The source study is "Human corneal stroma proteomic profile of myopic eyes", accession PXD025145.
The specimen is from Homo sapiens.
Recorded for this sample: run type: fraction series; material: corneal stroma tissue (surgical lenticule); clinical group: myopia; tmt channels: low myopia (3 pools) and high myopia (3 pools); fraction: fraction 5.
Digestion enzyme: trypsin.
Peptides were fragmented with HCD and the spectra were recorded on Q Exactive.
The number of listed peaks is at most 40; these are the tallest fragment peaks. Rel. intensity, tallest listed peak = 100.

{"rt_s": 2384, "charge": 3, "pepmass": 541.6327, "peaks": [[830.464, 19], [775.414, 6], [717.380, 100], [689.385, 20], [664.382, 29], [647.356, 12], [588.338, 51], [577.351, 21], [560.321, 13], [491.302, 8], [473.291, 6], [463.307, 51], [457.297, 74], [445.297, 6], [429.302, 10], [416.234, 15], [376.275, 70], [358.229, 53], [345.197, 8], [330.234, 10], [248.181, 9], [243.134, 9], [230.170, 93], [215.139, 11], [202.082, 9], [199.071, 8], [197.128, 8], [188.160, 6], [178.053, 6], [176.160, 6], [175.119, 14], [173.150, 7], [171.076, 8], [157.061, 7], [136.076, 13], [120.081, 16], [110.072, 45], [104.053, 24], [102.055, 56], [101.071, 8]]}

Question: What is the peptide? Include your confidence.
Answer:
#1 [TMT6plex]-QVMELESNSK[TMT6plex] [near certain]

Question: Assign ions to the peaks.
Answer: {"101.071": "imm(Q)", "102.055": "imm(E)", "104.053": "imm(M)", "202.082": "internal SN", "215.139": "internal EL-CO", "230.170": "tag ion", "243.134": "internal EL", "330.234": "a(1)+", "358.229": "b(1)+", "376.275": "y(1)+", "429.302": "a(2)+", "445.297": "y(2)-H2O+", "457.297": "b(2)+", "463.307": "y(2)+", "560.321": "y(3)-NH3+", "577.351": "y(3)+", "588.338": "b(3)+", "647.356": "y(4)-NH3+", "664.382": "y(4)+", "689.385": "a(4)+", "717.380": "b(4)+", "775.414": "y(5)-H2O+", "830.464": "b(5)+"}